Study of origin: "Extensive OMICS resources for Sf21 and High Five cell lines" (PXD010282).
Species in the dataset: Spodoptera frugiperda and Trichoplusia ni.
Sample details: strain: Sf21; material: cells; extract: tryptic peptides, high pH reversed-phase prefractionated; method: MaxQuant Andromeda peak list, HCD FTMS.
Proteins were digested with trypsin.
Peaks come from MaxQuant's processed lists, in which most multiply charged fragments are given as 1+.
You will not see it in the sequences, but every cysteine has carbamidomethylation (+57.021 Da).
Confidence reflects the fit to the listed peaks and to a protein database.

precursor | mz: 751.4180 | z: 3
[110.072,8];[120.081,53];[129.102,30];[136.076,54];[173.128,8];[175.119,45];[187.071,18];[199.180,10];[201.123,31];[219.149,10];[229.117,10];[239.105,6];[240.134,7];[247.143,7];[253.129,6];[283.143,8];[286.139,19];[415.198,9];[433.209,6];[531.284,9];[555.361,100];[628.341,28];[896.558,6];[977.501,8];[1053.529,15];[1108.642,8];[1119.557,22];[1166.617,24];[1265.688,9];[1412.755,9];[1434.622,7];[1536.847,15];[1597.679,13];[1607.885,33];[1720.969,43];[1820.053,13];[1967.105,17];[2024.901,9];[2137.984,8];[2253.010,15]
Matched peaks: y1 +R at 175.119 | y5 at 555.361 | y8 +IID at 896.558 | y10 +PD at 1108.642 | y14 at 1536.847 | y15 +A at 1607.885 | y16 +L at 1720.969 | y17 +V at 1820.053 | y18 +F at 1967.105 | b2 +EG at 187.071 | b3 +V at 286.139 | b4 +F at 433.209 | b4-H2O at 415.198 | int DI-CO at 201.123 | int VF-CO at 219.149 | int DI at 229.117 | int VF at 247.143 | Imm-F at 120.081
Peptide call: EGVFVLAASNRPDIIDPAVLR
P(correct): 0.99
PTMs: none
Mass error: -0.1 ppm
Bonds covered: 10 of 20
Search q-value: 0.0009
Order not shown by the fragments: E1-G2, A8-R11, P12-D13, I14-D16, P17-L20